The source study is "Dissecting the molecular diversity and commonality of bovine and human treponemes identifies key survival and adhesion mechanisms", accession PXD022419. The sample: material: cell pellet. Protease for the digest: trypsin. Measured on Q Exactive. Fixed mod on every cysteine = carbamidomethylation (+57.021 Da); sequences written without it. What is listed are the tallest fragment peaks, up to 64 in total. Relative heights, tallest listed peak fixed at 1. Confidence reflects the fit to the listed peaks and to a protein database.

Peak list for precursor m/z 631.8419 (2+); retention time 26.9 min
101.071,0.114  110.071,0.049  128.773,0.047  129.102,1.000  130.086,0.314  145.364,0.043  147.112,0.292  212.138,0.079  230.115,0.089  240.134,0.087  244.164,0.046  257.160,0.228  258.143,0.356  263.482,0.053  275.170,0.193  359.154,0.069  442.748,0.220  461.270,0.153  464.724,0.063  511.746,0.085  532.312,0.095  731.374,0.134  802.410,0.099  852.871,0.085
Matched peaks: y1 +K = 147.112, y2 +Q = 275.170, y4 +SV = 461.270, y5 +A = 532.312, b6 = 731.374, b7 +A = 802.410, y1-H2O = 129.102, y1-NH3 = 130.086, y2-H2O = 257.160, y2-NH3 = 258.143, b2-H2O = 212.138, internal-TQ = 230.115, internal-TQE = 359.154, imm Q = 101.071
Peptide: KTQEMIASVQK
Probability correct: 90%
Mods: none | Theoretical neutral mass: 1261.6700 Da | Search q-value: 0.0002 | From protein: Sec translocon accessory complex subunit YajC (HMPREF9195_00362, A0AA87NVK5) | Measured neutral mass: 1261.669 Da | Order taken from the database: K1-I6, S8-V9